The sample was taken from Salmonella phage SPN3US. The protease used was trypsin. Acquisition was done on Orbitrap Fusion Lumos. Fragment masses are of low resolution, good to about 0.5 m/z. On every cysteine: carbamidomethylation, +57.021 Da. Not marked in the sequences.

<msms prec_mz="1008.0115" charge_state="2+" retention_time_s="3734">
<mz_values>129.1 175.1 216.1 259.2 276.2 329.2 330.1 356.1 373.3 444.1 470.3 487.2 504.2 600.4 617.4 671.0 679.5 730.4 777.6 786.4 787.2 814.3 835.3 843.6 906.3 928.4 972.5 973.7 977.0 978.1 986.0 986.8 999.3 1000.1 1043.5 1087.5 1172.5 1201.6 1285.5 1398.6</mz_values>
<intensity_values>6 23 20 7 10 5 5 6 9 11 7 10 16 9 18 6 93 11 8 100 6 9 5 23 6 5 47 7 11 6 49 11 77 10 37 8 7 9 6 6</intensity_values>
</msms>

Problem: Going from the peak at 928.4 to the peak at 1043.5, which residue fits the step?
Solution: The spacing comes out at 115.1. That corresponds to aspartate (D), residue mass 115.0.

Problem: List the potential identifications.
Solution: TNLDVDRNDELIINNTR
Confidence: very high

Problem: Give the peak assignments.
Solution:
786.4 y13²⁺ or a7
679.5 y11²⁺
999.3 precursor-H2O²⁺
972.5 y8
1043.5 b9
175.1 y1
843.6 y7
216.1 b2
617.4 y5
504.2 y4
444.1 b4
730.4 y6
487.2 y4-NH3
276.2 y2
1201.6 y10
600.4 y5-NH3
814.3 b7
777.6 y13-H2O²⁺
1087.5 y9
973.7 y8 iso1
1172.5 b10
259.2 y2-NH3
1398.6 b12
1285.5 b11
928.4 b8
329.2 b3

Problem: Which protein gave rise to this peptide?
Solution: Putative virion structural protein 2 (SPN3US_0048, G5DEE1), residues 614 to 630.

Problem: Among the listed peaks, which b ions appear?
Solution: b2, b3, b4, b7, b8, b9, b10, b11 and b12.

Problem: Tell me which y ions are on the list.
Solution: y1, y2, y4, y5, y6, y7, y8, y9, y10 and y11.

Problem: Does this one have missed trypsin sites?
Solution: Number missed: 1, directly after R7.